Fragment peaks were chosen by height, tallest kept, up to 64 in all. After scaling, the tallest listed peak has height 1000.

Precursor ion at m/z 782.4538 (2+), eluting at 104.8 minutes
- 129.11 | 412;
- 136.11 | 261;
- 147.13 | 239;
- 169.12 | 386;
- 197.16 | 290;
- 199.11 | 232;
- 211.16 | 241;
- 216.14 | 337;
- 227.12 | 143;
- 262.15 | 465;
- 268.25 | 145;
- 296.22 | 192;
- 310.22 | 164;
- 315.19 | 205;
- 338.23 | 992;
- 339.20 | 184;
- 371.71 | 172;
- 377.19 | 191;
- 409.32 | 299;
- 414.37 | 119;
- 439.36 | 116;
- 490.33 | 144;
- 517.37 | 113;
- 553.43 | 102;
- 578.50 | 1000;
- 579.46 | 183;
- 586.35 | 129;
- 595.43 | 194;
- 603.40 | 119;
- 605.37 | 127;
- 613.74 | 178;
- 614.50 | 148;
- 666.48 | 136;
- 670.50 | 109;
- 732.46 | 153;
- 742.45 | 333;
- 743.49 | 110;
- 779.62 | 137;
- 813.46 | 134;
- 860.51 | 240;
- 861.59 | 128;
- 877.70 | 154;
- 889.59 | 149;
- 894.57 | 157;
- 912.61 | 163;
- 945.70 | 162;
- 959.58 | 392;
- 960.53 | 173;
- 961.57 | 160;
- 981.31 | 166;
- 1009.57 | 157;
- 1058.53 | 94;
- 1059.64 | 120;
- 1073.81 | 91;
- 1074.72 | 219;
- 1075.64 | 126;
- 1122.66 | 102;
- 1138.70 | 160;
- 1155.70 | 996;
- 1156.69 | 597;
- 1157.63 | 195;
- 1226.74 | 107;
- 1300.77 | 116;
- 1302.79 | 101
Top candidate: [Gln->pyro-Glu]-QLLAPVVKEIIDDK (high)
Modified residues: cyclisation to pyroglutamate on the N-terminus; Precursor error: +0.7 ppm; Intensity explained: 56%; Cleavages seen: 12 of 13; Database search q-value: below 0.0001; Protein: Ras GTPase-activating-like protein IQGAP2 (IQGAP2, Q13576); Position in protein: 983-996; Protein's organism: Homo sapiens; Precursor neutral mass: 1562.893 Da; Stretches of unproven order: Q1-L2
Peak identities:
y1	147.13
y2	262.15
y3	377.19
y4	490.33
y5	603.40
y6	732.46
y7	860.51
y8	959.58
y9	1058.53
y10	1155.70
y10(2+)	578.50
y11	1226.74
y12(2+)	670.50
b3	338.23
b4	409.32
b6	605.37
b10	1074.72
b12	1302.79
y1-18	129.11
y5-17	586.35
y10-17	1138.70
a2	197.16
a3	310.22
y7+i	861.59
y8+i	960.53
b10+i	1075.64
y10+i	1156.69

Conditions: The sample is from Homo sapiens. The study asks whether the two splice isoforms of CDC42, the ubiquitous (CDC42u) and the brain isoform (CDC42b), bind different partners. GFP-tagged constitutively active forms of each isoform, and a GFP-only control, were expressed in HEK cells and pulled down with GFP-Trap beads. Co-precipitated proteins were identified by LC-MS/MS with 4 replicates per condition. The sample: strain: HEK; material: cell lysate; extract: GFP-Trap immunoprecipitation, on-bead trypsin/LysC digest; time: 2 days after transfection. Proteolysis: trypsin. The instrument in this experiment was Orbitrap Fusion; ions were fragmented by HCD. Fragments were measured at unit resolution, so match them within 0.5 m/z.